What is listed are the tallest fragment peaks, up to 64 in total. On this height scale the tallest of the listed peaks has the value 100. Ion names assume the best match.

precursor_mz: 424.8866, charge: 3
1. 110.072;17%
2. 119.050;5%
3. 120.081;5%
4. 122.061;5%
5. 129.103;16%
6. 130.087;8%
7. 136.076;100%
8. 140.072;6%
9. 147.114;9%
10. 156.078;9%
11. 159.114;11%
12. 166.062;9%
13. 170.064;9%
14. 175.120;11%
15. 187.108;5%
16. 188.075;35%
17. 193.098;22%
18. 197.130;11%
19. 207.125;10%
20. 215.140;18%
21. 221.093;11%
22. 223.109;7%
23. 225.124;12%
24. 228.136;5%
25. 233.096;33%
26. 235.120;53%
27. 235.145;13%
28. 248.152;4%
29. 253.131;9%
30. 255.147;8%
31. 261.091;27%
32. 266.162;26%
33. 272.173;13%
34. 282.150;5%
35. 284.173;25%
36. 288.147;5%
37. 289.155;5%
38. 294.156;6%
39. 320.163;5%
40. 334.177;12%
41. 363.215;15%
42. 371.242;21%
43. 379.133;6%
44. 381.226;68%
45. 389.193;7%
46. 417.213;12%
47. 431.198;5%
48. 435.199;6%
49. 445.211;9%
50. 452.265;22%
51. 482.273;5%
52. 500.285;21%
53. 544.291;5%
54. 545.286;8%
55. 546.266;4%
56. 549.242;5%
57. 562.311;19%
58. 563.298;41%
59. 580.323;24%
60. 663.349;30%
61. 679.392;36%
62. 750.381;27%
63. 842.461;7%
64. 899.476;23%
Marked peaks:
- y1, 147.114
- y2, 284.173
- y3, 381.226
- y4, 452.265
- y5, 580.323
- y6, 679.392
- y7, 842.461
- y8, 899.476
- b2, 261.091
- b4, 431.198
- y1-H2O, 129.103
- y1-NH3, 130.087
- y2-H2O, 266.162
- y3-H2O, 363.215
- y5-NH3, 563.298
- y5-NH3²⁺, 282.150
- a2, 233.096
- int(GY-CO), 193.098
- int(PH-CO), 207.125
- int(GY), 221.093
- int(VQ), 228.136
- int(PH), 235.120
- int(GYV), 320.163
- int(LGY), 334.177
- H immonium, 110.072
- Y immonium, 136.076
Sequence: MELGYVQAPHK
Est. probability: 99%
Other contenders: none
PTMs: none | Monoisotopic mass: 1271.6332 Da | Precursor mass error: +3.7 ppm | Intensity explained: 60% | Bonds covered: 9 of 10 | From protein: Protein-arginine deiminase type-3 (PADI3, Q9ULW8) | Neutral mass: 1271.638 Da | Order not shown by the fragments: M1-E2

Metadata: Material from Homo sapiens was analysed. The method of fragmentation was HCD.